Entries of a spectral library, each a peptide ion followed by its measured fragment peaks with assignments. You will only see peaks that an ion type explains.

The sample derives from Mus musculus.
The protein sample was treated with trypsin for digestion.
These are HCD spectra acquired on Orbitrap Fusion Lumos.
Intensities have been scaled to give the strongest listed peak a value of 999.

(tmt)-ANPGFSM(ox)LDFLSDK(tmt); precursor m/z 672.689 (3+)
m/z:953.52 | RelativeIntensity:74 | id:y(6)
m/z:839.49 | RelativeIntensity:92 | id:y(5) M+1
m/z:838.49 | RelativeIntensity:86 | id:y(5)
m/z:803.42 | RelativeIntensity:157 | id:b(6)
m/z:785.42 | RelativeIntensity:110 | id:b(6)-H2O
m/z:716.39 | RelativeIntensity:261 | id:b(5)
m/z:691.42 | RelativeIntensity:165 | id:y(4)
m/z:578.33 | RelativeIntensity:520 | id:y(3)
m/z:569.32 | RelativeIntensity:329 | id:b(4)
m/z:491.30 | RelativeIntensity:142 | id:y(2)
m/z:415.25 | RelativeIntensity:438 | id:b(2)
m/z:376.28 | RelativeIntensity:999 | id:y(1)
m/z:301.21 | RelativeIntensity:88 | id:b(1)
m/z:230.17 | RelativeIntensity:665 | id:whole tag
m/z:120.08 | RelativeIntensity:471 | id:F immonium
Chance of being right: 0.99

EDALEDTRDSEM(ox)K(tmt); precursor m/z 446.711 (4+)
m/z:790.41 | RelativeIntensity:43 | id:y(5)-CH4SO
m/z:678.32 | RelativeIntensity:40 | id:y(9)++
m/z:675.39 | RelativeIntensity:48 | id:y(4)-CH4SO
m/z:646.32 | RelativeIntensity:237 | id:y(9)-CH4SO++
m/z:613.80 | RelativeIntensity:61 | id:y(8)++
m/z:581.80 | RelativeIntensity:215 | id:y(8)-CH4SO++
m/z:556.28 | RelativeIntensity:66 | id:y(7)++
m/z:524.29 | RelativeIntensity:377 | id:y(7)-CH4SO++
m/z:523.31 | RelativeIntensity:78 | id:y(2)
m/z:488.21 | RelativeIntensity:45 | id:internal DTRD
m/z:460.22 | RelativeIntensity:82 | id:internal TRDS
m/z:459.31 | RelativeIntensity:186 | id:y(2)-CH4SO
m/z:442.20 | RelativeIntensity:42 | id:prec-H2O++++
m/z:376.28 | RelativeIntensity:999 | id:y(1)
m/z:373.18 | RelativeIntensity:104 | id:internal DTR
m/z:316.11 | RelativeIntensity:88 | id:b(3)
m/z:298.10 | RelativeIntensity:70 | id:b(3)-H2O
m/z:245.08 | RelativeIntensity:144 | id:b(2)
m/z:230.17 | RelativeIntensity:562 | id:whole tag
m/z:227.07 | RelativeIntensity:168 | id:b(2)-H2O
m/z:217.08 | RelativeIntensity:91 | id:a(2)
Chance of being right: 0.99

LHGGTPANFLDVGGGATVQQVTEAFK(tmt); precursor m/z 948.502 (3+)
m/z:1565.77 | RelativeIntensity:41 | id:b(17)
m/z:1547.76 | RelativeIntensity:64 | id:b(17)-H2O
m/z:1464.73 | RelativeIntensity:86 | id:b(16)
m/z:1393.68 | RelativeIntensity:65 | id:b(15)
m/z:1336.67 | RelativeIntensity:47 | id:b(14)
m/z:1279.64 | RelativeIntensity:83 | id:b(13)
m/z:1278.73 | RelativeIntensity:68 | id:y(9)
m/z:1222.62 | RelativeIntensity:252 | id:b(12)
m/z:1194.63 | RelativeIntensity:70 | id:a(12)
m/z:1179.66 | RelativeIntensity:185 | id:y(8)
m/z:1162.63 | RelativeIntensity:107 | id:y(8)-NH3
m/z:1123.55 | RelativeIntensity:354 | id:b(11)
m/z:1105.54 | RelativeIntensity:46 | id:b(11)-H2O
m/z:1051.60 | RelativeIntensity:212 | id:y(7)
m/z:1034.57 | RelativeIntensity:105 | id:y(7)-NH3
m/z:1033.59 | RelativeIntensity:46 | id:y(7)-H2O
m/z:1008.53 | RelativeIntensity:168 | id:b(10)
m/z:990.52 | RelativeIntensity:49 | id:b(10)-H2O
m/z:923.54 | RelativeIntensity:410 | id:y(6)
m/z:905.53 | RelativeIntensity:41 | id:y(6)-H2O
m/z:895.44 | RelativeIntensity:223 | id:b(9)
m/z:867.45 | RelativeIntensity:65 | id:a(9)
m/z:824.47 | RelativeIntensity:999 | id:y(5)
m/z:806.46 | RelativeIntensity:46 | id:y(5)-H2O
m/z:748.37 | RelativeIntensity:243 | id:b(8)
m/z:723.42 | RelativeIntensity:308 | id:y(4)
m/z:705.42 | RelativeIntensity:56 | id:y(4)-H2O
m/z:658.32 | RelativeIntensity:144 | id:internal PANFLD
m/z:634.33 | RelativeIntensity:88 | id:b(7)
m/z:594.38 | RelativeIntensity:532 | id:y(3)
m/z:562.28 | RelativeIntensity:70 | id:b(11)++
m/z:553.27 | RelativeIntensity:40 | id:b(11)-H2O++
m/z:523.34 | RelativeIntensity:555 | id:y(2)
m/z:466.24 | RelativeIntensity:183 | id:b(5)
m/z:448.23 | RelativeIntensity:134 | id:b(9)++
m/z:430.21 | RelativeIntensity:67 | id:internal PANF
m/z:376.28 | RelativeIntensity:503 | id:y(1)
m/z:376.19 | RelativeIntensity:41 | id:internal FLD
m/z:356.19 | RelativeIntensity:64 | id:internal VQQ
m/z:283.14 | RelativeIntensity:86 | id:internal PAN
m/z:257.12 | RelativeIntensity:79 | id:internal QQ
m/z:251.15 | RelativeIntensity:178 | id:b(2)
m/z:231.10 | RelativeIntensity:46 | id:internal TE
m/z:230.17 | RelativeIntensity:284 | id:whole tag
m/z:228.13 | RelativeIntensity:55 | id:internal VQ
m/z:223.16 | RelativeIntensity:41 | id:a(2)
m/z:201.12 | RelativeIntensity:52 | id:internal TV
m/z:183.11 | RelativeIntensity:54 | id:internal TV-H2O
m/z:173.13 | RelativeIntensity:49 | id:internal TV-CO
m/z:120.08 | RelativeIntensity:140 | id:F immonium
Chance of being right: 0.99